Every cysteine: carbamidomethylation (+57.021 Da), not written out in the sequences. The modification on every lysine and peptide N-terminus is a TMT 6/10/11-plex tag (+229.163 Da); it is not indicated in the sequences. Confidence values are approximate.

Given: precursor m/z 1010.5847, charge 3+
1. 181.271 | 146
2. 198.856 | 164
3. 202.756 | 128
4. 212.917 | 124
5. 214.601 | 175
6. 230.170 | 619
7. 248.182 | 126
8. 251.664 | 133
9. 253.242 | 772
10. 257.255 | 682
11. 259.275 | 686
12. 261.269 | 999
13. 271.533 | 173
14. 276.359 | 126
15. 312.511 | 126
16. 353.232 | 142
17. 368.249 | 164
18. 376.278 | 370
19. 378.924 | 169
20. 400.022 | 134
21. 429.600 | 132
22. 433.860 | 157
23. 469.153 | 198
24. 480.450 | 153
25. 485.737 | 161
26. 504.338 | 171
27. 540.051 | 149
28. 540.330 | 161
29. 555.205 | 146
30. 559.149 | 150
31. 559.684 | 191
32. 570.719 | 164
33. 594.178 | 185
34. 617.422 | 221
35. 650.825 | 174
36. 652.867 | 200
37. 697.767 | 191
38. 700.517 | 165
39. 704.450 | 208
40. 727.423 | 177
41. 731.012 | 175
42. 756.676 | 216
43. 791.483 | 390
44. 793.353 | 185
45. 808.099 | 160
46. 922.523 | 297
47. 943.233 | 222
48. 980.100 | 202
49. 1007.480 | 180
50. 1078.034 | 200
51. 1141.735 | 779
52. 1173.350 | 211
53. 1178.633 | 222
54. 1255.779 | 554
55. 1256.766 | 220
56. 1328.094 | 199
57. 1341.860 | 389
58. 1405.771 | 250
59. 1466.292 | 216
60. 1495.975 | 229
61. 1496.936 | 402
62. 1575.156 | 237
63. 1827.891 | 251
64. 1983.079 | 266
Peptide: LKINVDNIQQLNQQMSSLQK
Confidence in the match: 99%
Calculated monoisotopic mass: 3028.7312 Da | Explained intensity: 29% | Cleavages seen: 12 of 19 | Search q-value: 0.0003 | Order taken from the database: L1-K2, I3-D6, I8-Q9, L11-N12
Assigned peaks:
- intact tag, 230.17
- y1+, 376.28
- y2+, 504.34
- y3+, 617.42
- b2+, 700.52
- y4+, 704.45
- y5+, 791.48
- y6+, 922.52
- b6+, 1141.74
- y8+, 1178.63
- b7+, 1255.78
- y10+, 1405.77
- b9+, 1496.94

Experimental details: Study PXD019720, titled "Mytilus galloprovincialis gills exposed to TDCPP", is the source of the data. Taxonomy: Mytilus galloprovincialis. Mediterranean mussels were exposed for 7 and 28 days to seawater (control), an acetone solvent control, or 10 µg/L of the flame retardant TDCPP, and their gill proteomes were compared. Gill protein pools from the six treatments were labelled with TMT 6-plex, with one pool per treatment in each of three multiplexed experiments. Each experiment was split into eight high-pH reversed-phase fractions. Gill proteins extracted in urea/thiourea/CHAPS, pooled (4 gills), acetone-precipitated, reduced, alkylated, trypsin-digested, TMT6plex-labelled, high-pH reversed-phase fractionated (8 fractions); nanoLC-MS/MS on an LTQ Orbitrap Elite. Experimental condition: run type: fraction series; material: gills; mixed conditions: control, solvent control (acetone) and TDCPP 10 µg/L at 7 and 28 days; extract: high pH reversed-phase peptide fraction; fraction: fraction 8. Proteins were subjected to digestion with trypsin. The instrument in this experiment was LTQ Orbitrap Elite.